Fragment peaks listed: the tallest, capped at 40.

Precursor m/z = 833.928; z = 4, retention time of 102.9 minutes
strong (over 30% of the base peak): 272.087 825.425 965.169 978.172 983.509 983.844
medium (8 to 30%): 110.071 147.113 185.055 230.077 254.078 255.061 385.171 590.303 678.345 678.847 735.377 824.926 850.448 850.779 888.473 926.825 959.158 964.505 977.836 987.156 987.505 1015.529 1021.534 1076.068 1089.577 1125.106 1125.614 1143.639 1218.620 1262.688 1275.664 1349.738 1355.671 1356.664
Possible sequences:
- [Acetyl]-DNLGNDLSNVVDKLEPVLHEGLETVDNTLK (prob. 0.90)
Modified residues: acetylation on the N-terminus; Backbone bonds with an ion: 9 of 29; Protein's organism: Homo sapiens; Measured neutral mass: 3331.683 Da; Stretches of unproven order: D1-N2, N5-L7, S8-V10, V11-L18, G21-L29
Marked peaks: 110.071: imm H | 147.113: y1+ | 230.077: internal ND | 254.078: b2-H2O+ | 255.061: b2-NH3+ | 272.087: b2+ | 385.171: b3+ | 678.345: y12++ | 678.847: y12++ isotope | 850.448: y23+++ | 850.779: y23+++ isotope | 964.505: y26+++ | 983.509: y27+++ | 983.844: y27+++ isotope | 1015.529: y9-NH3+ | 1089.577: y10+ | 1125.106: y20++ | 1125.614: y20++ isotope | 1218.620: y11+ | 1355.671: y12+ | 1356.664: y12+ isotope

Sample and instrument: Sampled organism(s): Homo sapiens. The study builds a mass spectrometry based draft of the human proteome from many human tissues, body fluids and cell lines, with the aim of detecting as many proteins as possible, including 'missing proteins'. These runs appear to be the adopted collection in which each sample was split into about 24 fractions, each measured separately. Fragmentation used: HCD.